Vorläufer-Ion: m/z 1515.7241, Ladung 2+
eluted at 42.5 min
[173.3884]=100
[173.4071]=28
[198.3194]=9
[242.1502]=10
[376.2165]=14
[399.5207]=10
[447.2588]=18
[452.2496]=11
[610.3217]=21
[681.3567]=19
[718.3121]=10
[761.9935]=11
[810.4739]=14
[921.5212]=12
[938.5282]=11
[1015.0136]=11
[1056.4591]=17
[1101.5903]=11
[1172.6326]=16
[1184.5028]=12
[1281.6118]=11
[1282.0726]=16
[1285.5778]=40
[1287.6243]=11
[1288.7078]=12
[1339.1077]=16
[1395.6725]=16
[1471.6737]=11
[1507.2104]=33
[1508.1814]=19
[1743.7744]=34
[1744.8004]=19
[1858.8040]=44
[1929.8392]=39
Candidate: GLALN[Deamidated]LNLQYAN[Deamidated]GNTSVTQEMDAYASAAK (prob. 0.45) or GLALNLN[Deamidated]LQYAN[Deamidated]GNTSVTQEMDAYASAAK (prob. 0.45)
The peaks do not settle the modification site.
Source protein: Periplasmic oligopeptide-binding protein (oppA, A0A0D8FXN5)
Fragment matches, taking the likeliest candidate: b3 = 242.1502, y4 = 376.2165, y5 = 447.2588, b5-H2O = 452.2496, y6 = 610.3217, y7 = 681.3567, b8 = 810.4739, b9-NH3 = 921.5212, b9 = 938.5282, y10 = 1056.4591, b10 = 1101.5903, b11 = 1172.6326, y11 = 1184.5028, y12 = 1285.5778, y14 = 1471.6737, precursor-NH3²⁺ = 1507.2104, y17 = 1743.7744, y18 = 1858.8040, y19 = 1929.8392

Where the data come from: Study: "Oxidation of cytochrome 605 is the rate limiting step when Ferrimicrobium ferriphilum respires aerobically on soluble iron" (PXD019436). The origin of the sample is Ferrimicrobium acidiphilum DSM 19497. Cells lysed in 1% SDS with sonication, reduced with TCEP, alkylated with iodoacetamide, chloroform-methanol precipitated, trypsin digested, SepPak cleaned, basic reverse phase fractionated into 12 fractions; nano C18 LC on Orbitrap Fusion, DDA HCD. Conditions of this sample: run type: fraction series; strain: DSM 19497; material: cells; fraction: basic reverse phase fraction 10. Cleaved with trypsin. Tandem mass spectra were obtained on Orbitrap Fusion by means of HCD fragmentation.